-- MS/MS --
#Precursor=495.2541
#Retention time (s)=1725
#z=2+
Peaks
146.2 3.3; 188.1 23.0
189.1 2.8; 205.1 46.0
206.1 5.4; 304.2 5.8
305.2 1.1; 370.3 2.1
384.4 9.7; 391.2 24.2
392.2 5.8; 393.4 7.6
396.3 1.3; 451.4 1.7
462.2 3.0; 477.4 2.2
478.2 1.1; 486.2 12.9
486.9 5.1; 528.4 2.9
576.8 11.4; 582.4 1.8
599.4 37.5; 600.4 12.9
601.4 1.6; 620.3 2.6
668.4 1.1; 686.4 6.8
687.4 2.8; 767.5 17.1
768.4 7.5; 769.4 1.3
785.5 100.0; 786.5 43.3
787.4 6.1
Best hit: QQISAASVW, 0.99
Formula: C44H68N12O14
Precursor error: -4.2 ppm
Intensity explained: 83%
Cleavages seen: 5 of 8
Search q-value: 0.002
From protein: CUGBP Elav-like family member 1 (CELF1, Q92879)
Observed mass: 988.494 Da
Peptide ends: one end was not made by the enzyme
Residues whose order the peaks leave open: Q1-I3, S4-A5
Peak annotations:
785.5 → b8+
205.1 → y1+
786.5 → b8+ isotope
599.4 → b6+
391.2 → y3+
188.1 → y1-NH3+
767.5 → b8-H2O+
600.4 → b6+ isotope
486.2 → parent-H2O++
686.4 → b7+
304.2 → y2+
392.2 → y3+ isotope
462.2 → y4+
528.4 → b5+
687.4 → b7+ isotope
620.3 → y6+
370.3 → b3+
668.4 → b7-H2O+

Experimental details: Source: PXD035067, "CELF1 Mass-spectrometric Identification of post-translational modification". Sampled organism(s): Homo sapiens. Sample details: strain: MCF-10A; material: cells, GFP-CELF1 immunoprecipitate gel band; genotype: overexpression of GFP-tagged wild-type CELF1; extract: chymotrypsin digest. Protease for the digest: chymotrypsin. Recorded with CID fragmentation (instrument: Orbitrap Fusion Lumos). MS2 resolution: low (0.5 m/z tolerance).